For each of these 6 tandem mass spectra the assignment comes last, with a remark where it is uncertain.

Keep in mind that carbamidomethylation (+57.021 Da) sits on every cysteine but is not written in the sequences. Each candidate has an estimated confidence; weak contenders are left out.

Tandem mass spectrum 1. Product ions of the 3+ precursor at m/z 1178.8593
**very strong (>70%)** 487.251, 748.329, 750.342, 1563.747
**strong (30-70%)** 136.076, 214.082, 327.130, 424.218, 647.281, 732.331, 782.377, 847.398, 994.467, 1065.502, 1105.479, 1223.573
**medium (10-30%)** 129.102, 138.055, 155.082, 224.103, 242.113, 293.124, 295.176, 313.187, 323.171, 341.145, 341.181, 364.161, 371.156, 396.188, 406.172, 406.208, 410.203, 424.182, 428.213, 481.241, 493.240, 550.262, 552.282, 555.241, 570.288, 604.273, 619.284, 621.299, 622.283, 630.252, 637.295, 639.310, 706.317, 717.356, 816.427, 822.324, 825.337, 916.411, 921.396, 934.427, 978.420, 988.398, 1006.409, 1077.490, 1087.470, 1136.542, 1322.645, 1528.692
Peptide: no peptide assigned
Neutral mass: 3533.556 Da

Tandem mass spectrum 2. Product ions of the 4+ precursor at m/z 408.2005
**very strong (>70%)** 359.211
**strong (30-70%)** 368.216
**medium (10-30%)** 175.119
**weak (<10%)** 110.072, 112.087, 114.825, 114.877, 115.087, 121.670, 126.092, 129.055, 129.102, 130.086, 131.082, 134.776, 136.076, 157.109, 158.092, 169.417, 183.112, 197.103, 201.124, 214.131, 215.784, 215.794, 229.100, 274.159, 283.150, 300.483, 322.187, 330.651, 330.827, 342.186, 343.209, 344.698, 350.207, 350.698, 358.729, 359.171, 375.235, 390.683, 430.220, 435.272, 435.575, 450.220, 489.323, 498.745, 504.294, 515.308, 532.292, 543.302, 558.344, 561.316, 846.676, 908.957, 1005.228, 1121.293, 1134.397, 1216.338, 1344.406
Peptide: none found
Neutral mass: 1628.773 Da

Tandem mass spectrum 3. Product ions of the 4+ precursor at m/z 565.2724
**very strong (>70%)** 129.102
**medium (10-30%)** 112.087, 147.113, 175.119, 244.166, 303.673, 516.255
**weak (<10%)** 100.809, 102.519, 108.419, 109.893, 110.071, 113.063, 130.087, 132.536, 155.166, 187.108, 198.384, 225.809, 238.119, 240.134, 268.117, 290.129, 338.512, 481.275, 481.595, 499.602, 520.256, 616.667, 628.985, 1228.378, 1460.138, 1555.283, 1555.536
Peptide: no peptide assigned
Neutral mass: 2257.060 Da

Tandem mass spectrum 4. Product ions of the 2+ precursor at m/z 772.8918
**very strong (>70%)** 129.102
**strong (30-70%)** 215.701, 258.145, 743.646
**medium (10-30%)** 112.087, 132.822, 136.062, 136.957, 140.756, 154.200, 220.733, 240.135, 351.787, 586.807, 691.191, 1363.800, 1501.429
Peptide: no peptide assigned
Neutral mass: 1543.769 Da

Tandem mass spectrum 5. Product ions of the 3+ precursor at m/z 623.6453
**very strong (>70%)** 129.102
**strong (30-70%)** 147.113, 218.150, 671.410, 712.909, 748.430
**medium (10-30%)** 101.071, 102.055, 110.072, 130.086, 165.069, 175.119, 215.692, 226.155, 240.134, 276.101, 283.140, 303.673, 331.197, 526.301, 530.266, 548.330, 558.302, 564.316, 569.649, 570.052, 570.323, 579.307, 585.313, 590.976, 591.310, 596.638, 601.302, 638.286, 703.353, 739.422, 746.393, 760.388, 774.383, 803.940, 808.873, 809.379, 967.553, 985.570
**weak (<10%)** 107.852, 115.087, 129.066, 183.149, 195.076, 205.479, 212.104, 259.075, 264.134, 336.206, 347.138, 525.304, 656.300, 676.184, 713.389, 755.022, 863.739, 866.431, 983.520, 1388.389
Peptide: M(ox)QASIEKGGS(ph)LPKVEAK - 0.65 / M(ox)QAS(ph)IEKGGSLPKVEAK - 0.35
Too few site-determining ions to place the modification firmly.
Neutral mass: 1867.914 Da
What each peak is, taking the likeliest candidate:
imm Q	101.071
imm E	102.055
y1-H2O	129.102
y1-NH3	130.086
y1	147.113
b2-CH4SO	212.104
y2	218.150
b2-NH3	259.075
b2	276.101
b3-CH4SO	283.140
y6^2	336.206
b3	347.138
internal-PKVEA	525.304
y11-H3PO4^2	548.330
y6	671.410
y15-H3PO4^2	748.430
y10-H3PO4	967.553

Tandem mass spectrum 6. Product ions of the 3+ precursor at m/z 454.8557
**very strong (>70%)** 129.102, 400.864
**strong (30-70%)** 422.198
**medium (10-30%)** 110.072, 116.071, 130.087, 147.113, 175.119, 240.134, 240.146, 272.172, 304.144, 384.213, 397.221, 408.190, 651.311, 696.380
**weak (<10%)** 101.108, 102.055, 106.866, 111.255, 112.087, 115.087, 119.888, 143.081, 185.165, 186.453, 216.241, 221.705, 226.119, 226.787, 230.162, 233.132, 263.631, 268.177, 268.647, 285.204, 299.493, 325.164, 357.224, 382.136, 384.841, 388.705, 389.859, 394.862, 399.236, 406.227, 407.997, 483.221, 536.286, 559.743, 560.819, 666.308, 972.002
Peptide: RM(ox)PS(ph)SGDKCTK - 0.50 / RM(ox)PSS(ph)GDKCTK - 0.45
Too few site-determining ions to place the modification firmly.
Neutral mass: 1361.545 Da
What each peak is, taking the likeliest candidate:
imm K	101.108
imm R-NH3	112.087
y2-NH3^2	116.071
y1-H2O	129.102
y1-NH3	130.087
y1	147.113
b2-CH4SO	240.146
y4^2	268.647
b2	304.144
y3	408.190
prec-H3PO4^3	422.198
y4	536.286
b10-H3PO4^2	559.743
y5	651.311

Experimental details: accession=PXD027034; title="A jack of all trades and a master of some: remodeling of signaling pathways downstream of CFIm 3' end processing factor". Derived from Homo sapiens. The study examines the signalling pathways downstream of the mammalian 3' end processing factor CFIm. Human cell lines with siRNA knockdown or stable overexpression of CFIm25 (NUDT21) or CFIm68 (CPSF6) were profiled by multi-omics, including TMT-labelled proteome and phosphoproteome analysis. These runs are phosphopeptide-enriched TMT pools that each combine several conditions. The instrument used was Q Exactive HF.